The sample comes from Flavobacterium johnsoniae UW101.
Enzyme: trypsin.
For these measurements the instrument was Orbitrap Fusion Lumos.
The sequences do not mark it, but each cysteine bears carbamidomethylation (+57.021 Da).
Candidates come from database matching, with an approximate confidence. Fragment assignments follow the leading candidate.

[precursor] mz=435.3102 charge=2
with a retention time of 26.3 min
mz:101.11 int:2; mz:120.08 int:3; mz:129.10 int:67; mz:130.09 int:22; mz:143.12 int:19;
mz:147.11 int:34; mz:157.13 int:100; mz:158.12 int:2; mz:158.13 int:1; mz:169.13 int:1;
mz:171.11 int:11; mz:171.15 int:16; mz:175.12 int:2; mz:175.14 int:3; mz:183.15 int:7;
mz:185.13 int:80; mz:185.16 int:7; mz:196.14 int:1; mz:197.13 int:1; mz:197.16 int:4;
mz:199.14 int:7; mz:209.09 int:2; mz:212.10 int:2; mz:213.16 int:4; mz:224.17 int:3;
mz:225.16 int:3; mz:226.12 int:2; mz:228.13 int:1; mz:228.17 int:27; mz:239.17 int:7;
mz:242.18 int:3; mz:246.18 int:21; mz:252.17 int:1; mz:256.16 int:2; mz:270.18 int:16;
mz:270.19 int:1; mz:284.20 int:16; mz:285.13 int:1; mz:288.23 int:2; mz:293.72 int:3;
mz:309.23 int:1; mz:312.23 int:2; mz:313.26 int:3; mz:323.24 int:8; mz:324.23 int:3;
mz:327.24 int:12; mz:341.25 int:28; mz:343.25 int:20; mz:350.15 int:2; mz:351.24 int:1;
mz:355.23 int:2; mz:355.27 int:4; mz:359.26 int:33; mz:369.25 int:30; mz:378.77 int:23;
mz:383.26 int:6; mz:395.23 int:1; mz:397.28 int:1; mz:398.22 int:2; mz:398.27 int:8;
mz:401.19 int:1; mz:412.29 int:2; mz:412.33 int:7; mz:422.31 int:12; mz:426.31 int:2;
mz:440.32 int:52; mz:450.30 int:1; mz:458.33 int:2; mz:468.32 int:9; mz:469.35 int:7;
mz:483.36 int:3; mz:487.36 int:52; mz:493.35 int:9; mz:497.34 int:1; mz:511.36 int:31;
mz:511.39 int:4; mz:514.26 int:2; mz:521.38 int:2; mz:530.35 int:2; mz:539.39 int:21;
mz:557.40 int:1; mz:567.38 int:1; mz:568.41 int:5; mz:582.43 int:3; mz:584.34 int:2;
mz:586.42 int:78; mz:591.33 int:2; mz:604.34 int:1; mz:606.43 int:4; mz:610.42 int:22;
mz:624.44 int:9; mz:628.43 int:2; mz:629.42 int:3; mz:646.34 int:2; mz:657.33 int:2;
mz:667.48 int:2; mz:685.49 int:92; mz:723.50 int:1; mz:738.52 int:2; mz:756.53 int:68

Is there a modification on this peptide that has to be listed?
The answer is no.

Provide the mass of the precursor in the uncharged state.
Take the m/z, subtract 1.00728, multiply what remains by 2, and you get 868.606 Da.

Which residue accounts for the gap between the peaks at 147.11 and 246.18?
They sit 99.07 apart, and that matches valine (V) (residue mass 99.07).

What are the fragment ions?
a2: 157.13
y6: 685.49
b2: 185.13
y5: 586.42
y7: 756.53
y1-H2O: 129.10
y4: 487.36
internal VVKL: 440.32
y1: 147.11
y3: 359.26
b5: 511.36
y3-H2O: 341.25
y2-H2O: 228.17
y7++: 378.77
y1-NH3: 130.09
y2: 246.18
y6++: 343.25
internal AV-CO: 143.12
internal VV-CO: 171.15
b3: 284.20
internal AVV: 270.18
internal VVK: 327.24
internal AV: 171.11
b5-H2O: 493.35
b6: 624.44
internal AVVK: 398.27
internal VV: 199.14
internal LV-CO: 185.16
y4-H2O: 469.35
b4: 383.26
internal LV: 213.16
b6-H2O: 606.43
a4: 355.27
internal KL: 242.18
a5: 483.36
y5++: 293.72
precursor-H2O++: 426.31
Imm-K: 101.11
b7: 723.50

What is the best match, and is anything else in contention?
LAVVKLVK - 0.99

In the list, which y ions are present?
y1, y2, y3, y4, y5, y6 and y7.

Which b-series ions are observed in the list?
b2, b3, b4, b5, b6 and b7.